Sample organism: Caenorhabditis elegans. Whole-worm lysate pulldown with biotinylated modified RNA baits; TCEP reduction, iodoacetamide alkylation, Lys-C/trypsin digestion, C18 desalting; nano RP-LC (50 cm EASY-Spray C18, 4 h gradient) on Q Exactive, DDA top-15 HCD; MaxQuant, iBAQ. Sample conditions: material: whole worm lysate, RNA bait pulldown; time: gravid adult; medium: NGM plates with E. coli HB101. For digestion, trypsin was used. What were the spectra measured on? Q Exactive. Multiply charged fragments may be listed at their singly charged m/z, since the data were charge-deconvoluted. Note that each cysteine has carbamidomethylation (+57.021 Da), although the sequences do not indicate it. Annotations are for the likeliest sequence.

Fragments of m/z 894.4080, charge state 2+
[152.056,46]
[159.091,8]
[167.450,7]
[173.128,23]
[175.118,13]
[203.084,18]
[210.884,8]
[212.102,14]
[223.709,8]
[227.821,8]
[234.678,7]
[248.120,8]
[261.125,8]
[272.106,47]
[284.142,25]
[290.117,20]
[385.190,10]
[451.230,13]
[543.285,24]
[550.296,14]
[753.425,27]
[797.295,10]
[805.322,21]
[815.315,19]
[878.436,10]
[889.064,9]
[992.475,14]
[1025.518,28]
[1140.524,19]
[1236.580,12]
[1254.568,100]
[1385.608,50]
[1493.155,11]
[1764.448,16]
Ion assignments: 175.12 y1 +R, 451.23 y3 +FE, 550.30 y4 +V, 878.44 y7 +VND, 1140.52 y9 +S[+27.9949]F, 1254.57 y10 +N, 1385.61 y11 +M, 203.08 b2 +AM, 290.12 b3 +S, 272.11 b3-H2O, 385.19 b4-H2O
Top candidate: AMSIMNS[+27.9949]FVNDVFER [probable, 90%]
Mods: formylation on S7
Formula: C77H118N20O25S2
Theoretical neutral mass: 1786.8018 Da
Intensity explained: 47%
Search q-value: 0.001
Precursor neutral mass: 1786.801 Da
Residues whose order the peaks leave open: A1-M2, S7-F8, V9-D11, F13-E14